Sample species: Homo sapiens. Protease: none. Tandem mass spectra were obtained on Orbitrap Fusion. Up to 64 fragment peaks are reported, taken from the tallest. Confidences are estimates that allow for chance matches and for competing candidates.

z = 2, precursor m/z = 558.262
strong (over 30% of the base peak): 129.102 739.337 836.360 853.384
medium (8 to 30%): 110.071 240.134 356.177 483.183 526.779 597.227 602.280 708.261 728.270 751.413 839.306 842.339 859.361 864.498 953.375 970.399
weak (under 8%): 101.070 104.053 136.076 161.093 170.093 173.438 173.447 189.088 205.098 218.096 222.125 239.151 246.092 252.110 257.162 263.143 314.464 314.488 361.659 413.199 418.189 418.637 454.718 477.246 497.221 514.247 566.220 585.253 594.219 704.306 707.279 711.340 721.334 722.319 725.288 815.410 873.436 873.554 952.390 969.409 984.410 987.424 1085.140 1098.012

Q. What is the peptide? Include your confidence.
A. KQSEEHNML - 99%

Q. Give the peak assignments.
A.
mz,ion
263.143,y(2)
514.247,y(4)
859.361,y(7)
987.424,y(8)
257.162,b(2)
602.280,b(5)
739.337,b(6)
853.384,b(7)
497.221,y(4)-NH3
842.339,y(7)-NH3
969.409,y(8)-H2O
970.399,y(8)-NH3
239.151,b(2)-H2O
240.134,b(2)-NH3
585.253,b(5)-NH3
721.334,b(6)-H2O
722.319,b(6)-NH3
361.659,b(6)-NH3++
836.360,b(7)-NH3
418.189,b(7)-H2O++
711.340,a(6)
218.096,internal-NM-CO
246.092,internal-NM
252.110,internal-HN
483.183,internal-SEEH
101.070,Q immonium
104.053,M immonium
110.071,H immonium

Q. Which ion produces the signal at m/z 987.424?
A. The m/z 987.424 peak is y(8), meaning the last 8 residues (QSEEHNML), charge 1+.

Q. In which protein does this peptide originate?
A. Importin-11 (IPO11, Q9UI26), residues 611 to 619.

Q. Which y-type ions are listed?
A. y2, y4, y7 and y8.

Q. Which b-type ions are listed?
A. b2, b5, b6 and b7.